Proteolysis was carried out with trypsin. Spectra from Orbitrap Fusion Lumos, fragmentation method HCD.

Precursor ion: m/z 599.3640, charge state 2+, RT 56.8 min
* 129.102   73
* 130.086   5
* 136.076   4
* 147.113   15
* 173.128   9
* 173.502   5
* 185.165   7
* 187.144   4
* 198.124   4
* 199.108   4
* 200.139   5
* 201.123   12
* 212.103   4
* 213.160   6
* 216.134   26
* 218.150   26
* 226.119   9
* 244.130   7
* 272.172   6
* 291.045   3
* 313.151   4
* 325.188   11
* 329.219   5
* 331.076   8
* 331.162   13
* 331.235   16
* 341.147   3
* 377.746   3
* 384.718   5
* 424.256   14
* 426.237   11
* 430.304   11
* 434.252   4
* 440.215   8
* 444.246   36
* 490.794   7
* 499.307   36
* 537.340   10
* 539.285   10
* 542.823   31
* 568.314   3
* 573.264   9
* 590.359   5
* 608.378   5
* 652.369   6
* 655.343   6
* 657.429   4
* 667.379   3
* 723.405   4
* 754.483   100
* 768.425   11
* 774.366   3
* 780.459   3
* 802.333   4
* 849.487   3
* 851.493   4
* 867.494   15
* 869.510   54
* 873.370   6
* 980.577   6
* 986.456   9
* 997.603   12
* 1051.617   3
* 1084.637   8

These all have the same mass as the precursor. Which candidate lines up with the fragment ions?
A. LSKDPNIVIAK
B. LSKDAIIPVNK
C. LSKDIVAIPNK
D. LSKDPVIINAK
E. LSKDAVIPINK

A, peptide LSKDPNIVIAK. Count the b and y ions that match: 23 for A, 12 for B, 12 for C, 16 for D and 12 for E.

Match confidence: very strong, 99%
Assignments: 754.483 [y7], 129.102 [y1-H2O], 869.510 [y8], 499.307 [y9^2], 444.246 [b4], 542.823 [y10^2], 218.150 [y2], 216.134 [int(SK)], 331.235 [y3], 867.494 [b8], 147.113 [y1], 424.256 [int(PNIV)], 331.162 [int(SKD)], 997.603 [y9], 201.123 [b2], 325.188 [int(PNI)], 768.425 [b7], 430.304 [y4], 426.237 [b4-H2O], 537.340 [int(PNIVI)], 173.128 [a2], 1084.637 [y10], 440.215 [int(DPNI)], 185.165 [int(IV-CO)], 244.130 [int(KD)], 490.794 [b9^2], 655.343 [b6], 213.160 [int(IV)], 980.577 [b9], 384.718 [b7^2], 329.219 [b3], 590.359 [prec-H2O^2], 608.378 [int(PNIVIA)], 200.139 [y2-H2O], 130.086 [y1-NH3], 198.124 [int(SK-H2O)], 212.103 [int(PN)], 434.252 [b8^2], 657.429 [y6], 851.493 [y8-H2O], 313.151 [int(SKD-H2O)], 377.746 [y7^2], 1051.617 [b10], 849.487 [b8-H2O]